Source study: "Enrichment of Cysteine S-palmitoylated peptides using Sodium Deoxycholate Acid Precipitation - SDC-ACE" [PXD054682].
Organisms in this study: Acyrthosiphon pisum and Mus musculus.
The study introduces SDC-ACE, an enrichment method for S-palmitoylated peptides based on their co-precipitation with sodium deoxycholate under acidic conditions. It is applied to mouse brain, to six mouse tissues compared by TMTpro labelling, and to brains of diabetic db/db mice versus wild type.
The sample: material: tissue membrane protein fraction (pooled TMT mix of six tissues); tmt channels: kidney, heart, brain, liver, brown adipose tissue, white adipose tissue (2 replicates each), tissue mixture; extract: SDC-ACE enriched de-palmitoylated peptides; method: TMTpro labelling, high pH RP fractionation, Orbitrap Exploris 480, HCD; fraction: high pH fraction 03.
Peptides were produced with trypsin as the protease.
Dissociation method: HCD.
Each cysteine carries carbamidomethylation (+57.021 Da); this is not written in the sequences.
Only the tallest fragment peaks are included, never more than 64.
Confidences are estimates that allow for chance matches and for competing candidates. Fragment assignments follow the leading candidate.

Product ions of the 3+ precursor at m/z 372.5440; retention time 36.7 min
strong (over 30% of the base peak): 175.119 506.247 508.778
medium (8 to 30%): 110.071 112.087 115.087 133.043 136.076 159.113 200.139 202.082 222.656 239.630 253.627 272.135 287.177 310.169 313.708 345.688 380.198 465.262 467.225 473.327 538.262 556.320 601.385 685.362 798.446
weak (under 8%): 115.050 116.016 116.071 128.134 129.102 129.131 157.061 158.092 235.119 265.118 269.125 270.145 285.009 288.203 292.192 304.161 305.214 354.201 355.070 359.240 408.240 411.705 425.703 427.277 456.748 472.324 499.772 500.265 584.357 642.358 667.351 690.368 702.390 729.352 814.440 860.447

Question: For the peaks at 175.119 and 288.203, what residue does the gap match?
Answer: The interval measures 113.084 and matches leucine or isoleucine (L/I), residue mass 113.084.

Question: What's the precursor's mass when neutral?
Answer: The expression (m/z − 1.00728) × 3 evaluates to 1114.610 Da.

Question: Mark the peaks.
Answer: {"175.12": "y1", "288.20": "y2", "222.66": "y3(2+)", "287.18": "y4(2+)", "702.39": "y5", "408.24": "y6(2+)", "465.26": "y7(2+)", "508.78": "y8(2+)", "158.09": "y1-NH3", "427.28": "y3-NH3", "556.32": "y4-NH3", "685.36": "y5-NH3", "798.45": "y6-NH3", "456.75": "y7-NH3(2+)", "499.77": "y8-H2O(2+)", "500.27": "y8-NH3(2+)", "159.11": "a2", "202.08": "int SN", "112.09": "immonium R-NH3"}

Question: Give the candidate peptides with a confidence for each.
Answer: VSNLEERLR
Conf.: 99%
Probable second peptide in the scan: RDPHLACVAYER (4+), giving b2 272.14, y2 304.16, y3 467.23, b4 506.25, y4 538.26, b6 690.37